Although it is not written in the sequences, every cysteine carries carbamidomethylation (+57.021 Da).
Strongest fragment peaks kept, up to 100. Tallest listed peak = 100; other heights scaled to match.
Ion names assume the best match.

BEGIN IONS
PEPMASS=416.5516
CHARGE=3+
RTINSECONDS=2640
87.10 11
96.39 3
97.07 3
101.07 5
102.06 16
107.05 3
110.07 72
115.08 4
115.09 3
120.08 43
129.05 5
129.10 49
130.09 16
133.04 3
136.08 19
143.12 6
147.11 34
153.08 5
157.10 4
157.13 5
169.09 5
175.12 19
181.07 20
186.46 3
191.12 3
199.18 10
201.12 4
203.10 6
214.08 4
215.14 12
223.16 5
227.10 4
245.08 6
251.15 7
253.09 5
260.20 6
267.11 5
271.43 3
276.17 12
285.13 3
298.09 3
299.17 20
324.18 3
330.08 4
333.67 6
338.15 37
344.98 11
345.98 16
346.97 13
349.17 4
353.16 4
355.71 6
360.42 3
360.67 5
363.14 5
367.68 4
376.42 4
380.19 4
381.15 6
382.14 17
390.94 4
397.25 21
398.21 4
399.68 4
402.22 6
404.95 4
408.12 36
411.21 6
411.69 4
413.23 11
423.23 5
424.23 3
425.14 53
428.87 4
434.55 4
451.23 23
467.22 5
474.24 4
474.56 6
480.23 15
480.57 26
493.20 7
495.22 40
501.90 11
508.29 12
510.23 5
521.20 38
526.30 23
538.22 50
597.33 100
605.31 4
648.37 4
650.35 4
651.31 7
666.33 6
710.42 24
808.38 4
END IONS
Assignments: 597.33 (y5) | 110.07 (H immonium) | 425.14 (b3) | 538.22 (b4) | 129.10 (y1-H2O) | 338.15 (int(AEH)) | 147.11 (y1) | 710.42 (y6) | 526.30 (y4) | 451.23 (int(LAEH)) | 397.25 (y3) | 299.17 (y5²⁺) | 181.07 (b1) | 130.09 (y1-NH3) | 102.06 (E immonium) | 508.29 (y4-H2O) | 651.31 (b5) | 260.20 (y2) | 355.71 (y6²⁺) | 510.23 (a4) | 153.08 (a1) | 380.19 (int(EHI))
Proposed sequence: (+43.01)-HDELLAEHIK (99%)
Modifications: carbamylation on the N-terminus; Molecular formula: C54H86N16O18; Mass error: +1.9 ppm; Intensity explained: 50%; Taxon: Homo sapiens; Observed mass: 1246.633 Da; Order not shown by the fragments: D2-E3

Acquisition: Sample source (organism): Homo sapiens. The proteins were cleaved with trypsin. Method used for fragmentation: HCD.